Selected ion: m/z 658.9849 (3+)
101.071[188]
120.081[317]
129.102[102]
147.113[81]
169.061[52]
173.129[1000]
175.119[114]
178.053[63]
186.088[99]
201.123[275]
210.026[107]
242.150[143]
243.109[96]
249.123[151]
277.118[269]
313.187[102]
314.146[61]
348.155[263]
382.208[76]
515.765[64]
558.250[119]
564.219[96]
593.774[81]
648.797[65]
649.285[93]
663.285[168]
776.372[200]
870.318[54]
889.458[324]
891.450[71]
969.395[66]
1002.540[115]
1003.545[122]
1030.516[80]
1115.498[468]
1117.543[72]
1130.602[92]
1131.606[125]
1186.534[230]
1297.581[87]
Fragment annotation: 101.071 = Imm-Q, 120.081 = Imm-F, 129.102 = y1-H2O, 147.113 = y1, 173.129 = a2, 201.123 = b2, 242.150 = internal-LQ, 249.123 = internal-FE-CO, 277.118 = internal-FE, 313.187 = internal-ALQ, 348.155 = internal-FEA, 558.250 = y9++, 593.774 = y10++, 648.797 = y11-H2O++, 649.285 = y11-NH3++, 1115.498 = y9, 1186.534 = y10
Best match: TVFEALQAPTC(cam)HENMVK, 90%
Modifications: carbamidomethylation on C11
Elemental formula: C85H135N23O27S2
Calculated monoisotopic mass: 1973.9339 Da
Error: -0.5 ppm
Matched intensity: 62%
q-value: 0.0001
Order not fixed by the main ion series: T1-V2, F3-Q7, P9-V16

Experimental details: The protein sample was treated with trypsin for digestion. These are HCD spectra acquired on Q Exactive.